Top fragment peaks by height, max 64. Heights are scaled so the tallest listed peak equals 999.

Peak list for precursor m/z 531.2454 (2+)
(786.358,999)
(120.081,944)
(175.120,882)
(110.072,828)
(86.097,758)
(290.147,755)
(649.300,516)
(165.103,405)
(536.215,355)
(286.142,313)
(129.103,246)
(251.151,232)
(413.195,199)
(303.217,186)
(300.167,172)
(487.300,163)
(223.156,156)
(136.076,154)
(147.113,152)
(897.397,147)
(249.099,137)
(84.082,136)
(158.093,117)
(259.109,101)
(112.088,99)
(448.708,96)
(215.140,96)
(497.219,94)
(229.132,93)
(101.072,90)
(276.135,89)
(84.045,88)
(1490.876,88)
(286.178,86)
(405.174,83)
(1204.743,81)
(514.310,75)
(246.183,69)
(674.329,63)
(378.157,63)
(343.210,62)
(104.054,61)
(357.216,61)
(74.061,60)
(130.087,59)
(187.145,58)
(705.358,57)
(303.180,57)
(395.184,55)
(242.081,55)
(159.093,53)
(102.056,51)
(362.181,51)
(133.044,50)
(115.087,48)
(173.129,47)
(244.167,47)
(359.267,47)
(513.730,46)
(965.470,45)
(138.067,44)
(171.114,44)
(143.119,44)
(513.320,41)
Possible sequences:
1. FQHLMDDR - firm
Modifications: none | Monoisotopic mass: 1060.4760 Da | Intensity explained: 66% | Protein match: Phosphate-specific transport system accessory protein PhoU (SRIMR7_16395, A0ABY3Z0C0) | Residues: 165-172 | Measured neutral mass: 1060.476 Da | Peptide ends: one end was not made by the enzyme
Peaks accounted for: 786.358 (y6), 120.081 (imm F), 175.120 (y1), 110.072 (imm H), 86.097 (imm L/I), 290.147 (y2), 649.300 (y5), 536.215 (y4), 251.151 (int HL), 413.195 (b3), 223.156 (int HL-CO), 897.397 (y7-NH3), 158.093 (y1-NH3), 259.109 (b2-NH3), 112.088 (imm R-NH3), 448.708 (y7-H2O++), 497.219 (int HLMD), 101.072 (imm Q), 276.135 (b2), 84.045 (imm Q-NH3), 405.174 (y3), 104.054 (imm M), 395.184 (b3-H2O)

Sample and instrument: The sample was obtained from Streptomyces rimosus subsp. rimosus. Recorded for this sample: material: cells. Proteolysis: trypsin. MS used: Q Exactive HF. Note that fragments of known charge are reported as if singly charged.